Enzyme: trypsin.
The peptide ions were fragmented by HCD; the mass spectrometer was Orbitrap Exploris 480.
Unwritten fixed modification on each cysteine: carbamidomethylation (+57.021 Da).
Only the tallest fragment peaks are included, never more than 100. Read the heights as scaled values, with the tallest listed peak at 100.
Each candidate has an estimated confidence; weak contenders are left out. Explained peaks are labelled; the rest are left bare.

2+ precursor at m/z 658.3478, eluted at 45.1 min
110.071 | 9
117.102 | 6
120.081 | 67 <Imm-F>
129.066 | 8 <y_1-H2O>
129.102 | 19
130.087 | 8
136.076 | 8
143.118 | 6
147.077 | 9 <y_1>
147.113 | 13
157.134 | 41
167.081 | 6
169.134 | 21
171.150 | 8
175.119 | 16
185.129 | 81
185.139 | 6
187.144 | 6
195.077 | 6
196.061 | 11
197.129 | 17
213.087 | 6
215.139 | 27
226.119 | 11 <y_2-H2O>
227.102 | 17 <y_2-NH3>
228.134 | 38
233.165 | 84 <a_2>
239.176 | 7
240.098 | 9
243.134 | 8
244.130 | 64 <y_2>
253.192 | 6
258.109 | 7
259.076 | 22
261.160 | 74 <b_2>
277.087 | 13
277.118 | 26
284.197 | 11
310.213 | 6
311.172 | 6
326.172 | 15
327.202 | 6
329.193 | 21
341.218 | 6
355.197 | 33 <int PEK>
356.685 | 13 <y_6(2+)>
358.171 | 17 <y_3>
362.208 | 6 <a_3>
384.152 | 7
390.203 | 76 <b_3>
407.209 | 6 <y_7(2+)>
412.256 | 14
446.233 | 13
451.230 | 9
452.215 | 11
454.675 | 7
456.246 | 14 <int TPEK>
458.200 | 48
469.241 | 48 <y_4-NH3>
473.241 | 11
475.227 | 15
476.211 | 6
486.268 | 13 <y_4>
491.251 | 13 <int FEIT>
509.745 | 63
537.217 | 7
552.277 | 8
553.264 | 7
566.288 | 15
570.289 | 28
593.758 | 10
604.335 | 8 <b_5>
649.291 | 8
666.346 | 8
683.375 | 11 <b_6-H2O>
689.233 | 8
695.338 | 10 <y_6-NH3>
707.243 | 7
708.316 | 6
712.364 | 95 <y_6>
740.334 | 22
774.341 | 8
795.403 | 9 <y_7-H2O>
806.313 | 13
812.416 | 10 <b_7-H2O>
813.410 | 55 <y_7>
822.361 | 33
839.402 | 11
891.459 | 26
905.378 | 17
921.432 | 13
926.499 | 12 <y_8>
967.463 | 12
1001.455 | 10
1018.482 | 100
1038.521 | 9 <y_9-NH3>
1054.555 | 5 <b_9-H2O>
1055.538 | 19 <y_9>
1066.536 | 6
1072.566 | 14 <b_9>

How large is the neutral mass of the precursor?
Mass (neutral) 1314.681 Da, computed as (m/z − 1.00728) × 2.

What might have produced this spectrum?
LFEITPEKNPQ [99%]

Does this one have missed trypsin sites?
The peptide has 1, after K8.

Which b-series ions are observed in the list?
b2, b3, b5 and b9.

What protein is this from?
Beta-conglycinin alpha' subunit (CG-1, P11827, Glycine max), residues 438 to 448 (other genes whose proteins hold it: 5).

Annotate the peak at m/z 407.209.
Assignment for m/z 407.209: y_7(2+), i.e. the last 7 residues (TPEKNPQ), charge 2+.